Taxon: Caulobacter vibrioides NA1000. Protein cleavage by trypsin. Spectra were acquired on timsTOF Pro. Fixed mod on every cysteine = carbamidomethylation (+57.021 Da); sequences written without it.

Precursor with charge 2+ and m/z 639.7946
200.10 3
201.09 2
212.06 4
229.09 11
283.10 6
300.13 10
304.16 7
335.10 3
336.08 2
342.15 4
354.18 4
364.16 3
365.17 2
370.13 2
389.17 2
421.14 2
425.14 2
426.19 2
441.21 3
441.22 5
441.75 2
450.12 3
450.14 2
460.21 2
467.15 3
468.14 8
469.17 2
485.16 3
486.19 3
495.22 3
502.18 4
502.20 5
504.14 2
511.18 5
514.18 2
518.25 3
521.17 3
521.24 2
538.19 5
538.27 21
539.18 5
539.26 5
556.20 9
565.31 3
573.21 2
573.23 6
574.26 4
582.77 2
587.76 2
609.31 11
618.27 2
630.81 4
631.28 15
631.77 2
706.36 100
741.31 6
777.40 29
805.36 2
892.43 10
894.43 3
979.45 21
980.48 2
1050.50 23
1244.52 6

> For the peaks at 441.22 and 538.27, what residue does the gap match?
They sit 97.05 apart, and that matches proline (P) (residue mass 97.05).

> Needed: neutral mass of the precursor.
Result 1277.575 Da; calc: (m/z − 1.00728) × 2.

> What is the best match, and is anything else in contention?
NNASDAPAPHER 99%

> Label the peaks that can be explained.
| m/z | ion |
|---|---|
| 706.36 | y6 |
| 777.40 | y7 |
| 1050.50 | y10 |
| 979.45 | y9 |
| 538.27 | y4 |
| 631.28 | p-17^2+ |
| 229.09 | b2 |
| 609.31 | y5 |
| 892.43 | y8 |
| 300.13 | b3 |
| 556.20 | b6-17 |
| 304.16 | y2 |
| 283.10 | b3-17 |
| 741.31 | b8 |
| 573.23 | b6 |
| 441.22 | y3 |
| 502.18 | b5 |
| 212.06 | b2-17 |
| 574.26 | y11-17^2+ |
| 485.16 | b5-17 |
| 364.16 | int PHE |
| 521.24 | y4-17 |
| 582.77 | y11^2+ |

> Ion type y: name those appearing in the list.
y2, y3, y4, y5, y6, y7, y8, y9, y10 and y11.

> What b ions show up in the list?
b2, b3, b5, b6 and b8.

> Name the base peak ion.
That peak, m/z 706.36, is y6: the last 6 residues (PAPHER), charge 1+.

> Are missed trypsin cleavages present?
No missed sites.